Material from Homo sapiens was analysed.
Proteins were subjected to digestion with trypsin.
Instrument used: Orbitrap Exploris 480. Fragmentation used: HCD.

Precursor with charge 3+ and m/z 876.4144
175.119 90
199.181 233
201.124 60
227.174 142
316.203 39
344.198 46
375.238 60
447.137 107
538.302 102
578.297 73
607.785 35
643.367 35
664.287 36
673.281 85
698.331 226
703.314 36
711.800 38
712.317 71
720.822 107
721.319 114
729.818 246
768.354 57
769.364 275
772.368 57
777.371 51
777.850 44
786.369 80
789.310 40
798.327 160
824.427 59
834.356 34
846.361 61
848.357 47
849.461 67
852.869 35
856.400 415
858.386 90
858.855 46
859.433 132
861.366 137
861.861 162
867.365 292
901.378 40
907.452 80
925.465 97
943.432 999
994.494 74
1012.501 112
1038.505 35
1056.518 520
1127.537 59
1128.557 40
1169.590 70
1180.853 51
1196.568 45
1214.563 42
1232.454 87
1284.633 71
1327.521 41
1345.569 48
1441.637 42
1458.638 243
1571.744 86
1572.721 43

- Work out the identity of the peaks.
  y(1) +R (175.12) | y(3) +TV (375.24) | y(4) +Y (538.30) | y(5) +C[Carbamidomethyl] (698.33) | y(6) +A (769.36) | y(7) +S (856.40) | y(8) +S (943.43) | y(9) +L (1056.52) | y(10) +I (1169.59) | y(11) +D (1284.63) | b(2) +LL (227.17) | b(8) (824.43) | b(9) +T (925.47) | b(10) +S (1012.50) | b(11) +N[Deamidated] (1127.54) | b(12) +S (1214.56) | b(12)++ (607.79) | b(14) +ED (1458.64) | b(14)++ (729.82) | b(15) +I (1571.74) | b(15)++ (786.37) | y(9)-H2O (1038.51) | b(9)-H2O (907.45) | b(10)-H2O (994.49) | b(12)-H2O (1196.57) | b(14)-H2O++ (720.82) | b(14)-NH3++ (721.32) | b(15)-H2O++ (777.37) | b(15)-NH3++ (777.85) | a(2) (199.18) | internal LS (201.12) | internal N[Deamidated]SED (447.14)

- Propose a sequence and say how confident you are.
  LLTSHTGNTSN[Deamidated]SEDILSSAC[Carbamidomethyl]YTVR (prob. 98%)

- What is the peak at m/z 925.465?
  That's b(9) at m/z 925.465, in other words the first 9 residues (LLTSHTGNT), charge 1+.

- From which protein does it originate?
  Plakophilin-1 (PKP1, Q13835), residues 643 to 666.

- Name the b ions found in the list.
  b2, b8, b9, b10, b11, b12, b14 and b15.

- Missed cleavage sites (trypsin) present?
  Zero.